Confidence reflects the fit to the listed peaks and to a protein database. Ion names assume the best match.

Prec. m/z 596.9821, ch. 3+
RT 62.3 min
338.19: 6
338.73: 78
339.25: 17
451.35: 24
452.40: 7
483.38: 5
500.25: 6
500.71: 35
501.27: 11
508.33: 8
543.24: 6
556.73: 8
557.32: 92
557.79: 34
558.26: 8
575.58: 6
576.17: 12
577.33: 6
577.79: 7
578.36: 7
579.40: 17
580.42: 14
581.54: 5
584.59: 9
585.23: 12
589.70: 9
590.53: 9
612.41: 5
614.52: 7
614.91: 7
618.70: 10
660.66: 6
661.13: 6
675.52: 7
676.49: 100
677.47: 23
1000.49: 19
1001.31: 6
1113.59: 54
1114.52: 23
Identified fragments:
mz,ion
451.35,y1
579.40,y2
676.49,y3
338.73,y3^2
589.70,y8^2
612.41,b2
1000.49,b6
500.71,b6^2
1113.59,b7
557.32,b7^2
677.47,y3 M+1
1001.31,b6 M+1
1114.52,b7 M+1
ID: [TMTpro]-M[Oxidation]C[Carbamidomethyl]AMEGLPQK[TMTpro] (confidence 0.65); or [TMTpro]-MC[Carbamidomethyl]AM[Oxidation]EGLPQK[TMTpro] (confidence 0.35)
Observed mass: 1787.924 Da

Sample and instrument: Material from Macaca mulatta was analysed. Sample details: run type: fraction series; material: seminal fluid; mixed conditions: pre-THC, moderate THC, heavy THC and post-discontinuation samples plus pooled reference. The protease used was trypsin. The instrument in this experiment was Orbitrap Fusion. Fragment tolerance: 0.5 m/z.